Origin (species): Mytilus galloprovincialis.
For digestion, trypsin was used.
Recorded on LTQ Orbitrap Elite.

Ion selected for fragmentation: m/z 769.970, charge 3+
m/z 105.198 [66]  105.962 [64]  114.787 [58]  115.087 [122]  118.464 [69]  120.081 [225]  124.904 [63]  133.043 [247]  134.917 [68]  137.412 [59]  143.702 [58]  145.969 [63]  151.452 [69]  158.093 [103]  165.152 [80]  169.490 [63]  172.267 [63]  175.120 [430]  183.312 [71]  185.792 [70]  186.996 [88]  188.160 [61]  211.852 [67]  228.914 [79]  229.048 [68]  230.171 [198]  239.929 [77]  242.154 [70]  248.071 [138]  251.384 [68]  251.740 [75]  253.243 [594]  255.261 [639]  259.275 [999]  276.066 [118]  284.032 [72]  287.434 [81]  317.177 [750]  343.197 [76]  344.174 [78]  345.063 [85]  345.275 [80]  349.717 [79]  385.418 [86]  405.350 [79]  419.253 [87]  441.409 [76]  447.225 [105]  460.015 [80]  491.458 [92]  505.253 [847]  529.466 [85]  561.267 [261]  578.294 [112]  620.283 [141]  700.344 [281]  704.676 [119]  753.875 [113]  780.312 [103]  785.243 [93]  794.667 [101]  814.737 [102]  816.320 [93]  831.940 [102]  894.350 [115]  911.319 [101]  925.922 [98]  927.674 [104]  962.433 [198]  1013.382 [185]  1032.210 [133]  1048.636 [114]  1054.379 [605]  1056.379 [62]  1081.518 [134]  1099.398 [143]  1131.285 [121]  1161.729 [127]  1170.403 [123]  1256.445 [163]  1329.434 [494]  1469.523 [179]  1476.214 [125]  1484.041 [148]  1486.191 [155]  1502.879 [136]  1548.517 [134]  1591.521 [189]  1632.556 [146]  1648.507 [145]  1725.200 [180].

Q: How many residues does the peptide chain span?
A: Peptide length = 16 residues.

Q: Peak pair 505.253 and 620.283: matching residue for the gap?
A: It works out to 115.030, which fits aspartate (D) (residue mass 115.027).

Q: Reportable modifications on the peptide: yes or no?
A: Yes, record a TMT 6/10/11-plex tag on the N-terminus, carbamidomethylation on C2, carbamidomethylation on C7, carbamidomethylation on C9 and carbamidomethylation on C11.

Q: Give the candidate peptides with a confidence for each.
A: (tmt)-GC(cam)NRFDC(cam)DC(cam)NC(cam)DGSWR 0.99

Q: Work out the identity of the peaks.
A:
| m/z | ion |
|---|---|
| 120.081 | immonium F |
| 133.043 | immonium C(cam) |
| 158.093 | y1-NH3 |
| 175.120 | y1 |
| 230.171 | cleaved tag |
| 344.174 | y2-NH3 |
| 447.225 | b2 |
| 505.253 | y4 |
| 561.267 | b3 |
| 620.283 | y5 |
| 700.344 | b4-NH3 |
| 780.312 | y6 |
| 894.350 | y7 |
| 962.433 | b6-NH3 |
| 1054.379 | y8 |
| 1329.434 | y10 |
| 1591.521 | y12 |

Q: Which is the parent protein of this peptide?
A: Uncharacterized protein (MGAL_10B054671, A0A8B6E647), residues 2142 to 2157.

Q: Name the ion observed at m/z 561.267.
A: The annotation at m/z 561.267 is b3, which stands for the first 3 residues (GCN), charge 1+.